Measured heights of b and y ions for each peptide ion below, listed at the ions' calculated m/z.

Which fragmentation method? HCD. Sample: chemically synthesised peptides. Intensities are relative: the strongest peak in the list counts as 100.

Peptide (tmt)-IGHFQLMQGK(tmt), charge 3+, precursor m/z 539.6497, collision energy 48
269.171 40 b3^2+
342.705 10 b4^2+
343.254 23 b1
376.276 15 y1
400.276 78 b2
406.734 18 b5^2+
433.297 39 y2
537.335 100 b3
561.356 19 y3
684.403 17 b4
692.396 10 y4
805.480 3 y5
812.462 3 b5

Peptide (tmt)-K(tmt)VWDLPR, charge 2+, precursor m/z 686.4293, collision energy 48
175.119 100 y1
272.172 50 y2
385.256 95 y3
494.305 57 b4^2+
500.283 5 y4
587.428 39 b1
686.362 6 y5
686.497 6 b2
785.430 4 y6
872.576 2 b3
987.603 12 b4

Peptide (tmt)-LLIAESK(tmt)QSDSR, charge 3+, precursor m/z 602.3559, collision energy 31
175.119 3 y1
262.151 67 y2
343.254 6 b1
456.338 4 b2
518.783 6 y7^2+
569.422 4 b3
607.400 3 b7^2+
618.823 3 y9^2+
640.460 2 b4
671.429 3 b8^2+
675.365 4 y10^2+
714.945 2 b9^2+
731.907 7 y11^2+
769.502 4 b5
772.458 100 b10^2+
815.974 5 b11^2+

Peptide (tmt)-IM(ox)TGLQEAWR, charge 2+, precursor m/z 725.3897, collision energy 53
175.119 100 y1
343.254 46 b1
345.172 5 y5^2+
361.198 16 y2
430.225 3 y7^2+
432.235 32 y3
490.290 5 b2
561.278 5 y4
591.337 2 b3
648.359 8 b4
689.337 3 y5
761.443 2 b5
802.421 2 y6
859.442 28 y7
960.490 2 y8

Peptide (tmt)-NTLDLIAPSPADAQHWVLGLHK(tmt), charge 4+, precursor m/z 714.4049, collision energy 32
257.171 5 y2^2+
376.276 16 y1
398.766 3 y5^2+
445.261 2 b2
513.335 14 y2
541.340 2 y7^2+
558.345 2 b3
567.653 45 y13^3+
596.663 11 y14^3+
609.869 6 y8^2+
626.419 3 y3
629.014 27 y15^3+
652.693 14 y16^3+
673.372 61 b4
683.440 12 y4
709.417 12 y10^2+
766.930 7 y11^2+
786.456 100 b5
796.524 12 y5
802.449 6 y12^2+
850.975 49 y13^2+
894.491 17 y14^2+
899.540 39 b6
943.018 92 y15^2+
970.577 43 b7
978.536 20 y16^2+
1081.672 9 y7
1154.662 3 b9
1218.731 6 y8

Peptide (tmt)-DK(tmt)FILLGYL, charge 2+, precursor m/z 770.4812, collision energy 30
295.165 8 y2
345.197 9 b1
352.187 3 y3
465.271 2 y4
481.807 29 b4^2+
538.349 70 b5^2+
578.355 2 y5
594.891 95 b6^2+
623.402 100 b7^2+
691.439 16 y6
702.455 2 b2
704.934 81 b8^2+
849.523 3 b3
962.608 7 b4
1075.692 8 b5
1188.776 3 b6
1195.765 4 y8
1245.797 5 b7

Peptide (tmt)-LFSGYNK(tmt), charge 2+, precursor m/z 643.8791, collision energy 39
343.254 100 b1
376.276 37 y1
490.319 64 y2
577.355 17 b3
634.376 16 b4
653.382 11 y3
710.403 21 y4
797.435 38 y5
911.482 8 b6
944.504 31 y6

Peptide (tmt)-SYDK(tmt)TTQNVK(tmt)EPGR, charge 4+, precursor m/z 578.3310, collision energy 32
329.193 4 y3
572.677 4 y11^3+
578.835 100 y8^2+
595.292 2 b3
618.363 1 b10^3+
661.377 9 b11^3+
712.735 2 b13^3+

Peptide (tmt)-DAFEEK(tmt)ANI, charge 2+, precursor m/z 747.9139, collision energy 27
345.197 47 b1
416.234 24 b2
563.303 16 b3
575.819 3 y8^2+
589.827 35 b6^2+
625.345 51 b7^2+
674.440 24 y4
682.367 100 b8^2+
692.345 23 b4
803.482 22 y5
821.388 18 b5
932.525 11 y6
1079.593 13 y7
1150.631 20 y8

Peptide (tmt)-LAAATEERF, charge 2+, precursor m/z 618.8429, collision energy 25
166.086 5 y1
322.187 30 y2
343.254 40 b1
414.291 21 b2
451.230 100 y3
485.328 16 b3
536.303 57 b8^2+
556.366 18 b4
657.413 15 b5
681.320 3 y5
752.357 7 y6
786.456 67 b6
823.394 10 y7
894.432 24 y8
915.498 19 b7

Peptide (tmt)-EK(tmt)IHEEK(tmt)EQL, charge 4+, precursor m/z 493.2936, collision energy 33
132.102 11 y1
260.160 5 y2
322.876 17 b4^3+
358.739 6 b2^2+
365.890 26 b5^3+
408.904 26 b6^3+
415.281 34 b3^2+
483.810 71 b4^2+
527.990 41 b7^3+
548.332 12 b5^2+
571.005 100 b8^3+
612.853 5 b6^2+
613.691 38 b9^3+
746.461 10 y4
875.504 4 y5
1004.546 3 y6

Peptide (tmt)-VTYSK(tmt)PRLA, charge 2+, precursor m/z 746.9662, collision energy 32
329.239 100 b1
430.286 35 b2
456.293 38 y4
519.323 11 b5^2+
582.851 8 y8^2+
593.350 14 b3
645.900 55 b7^2+
680.382 8 b4
813.551 10 y5
900.583 24 y6
1037.640 15 b5
1063.646 27 y7
1164.694 99 y8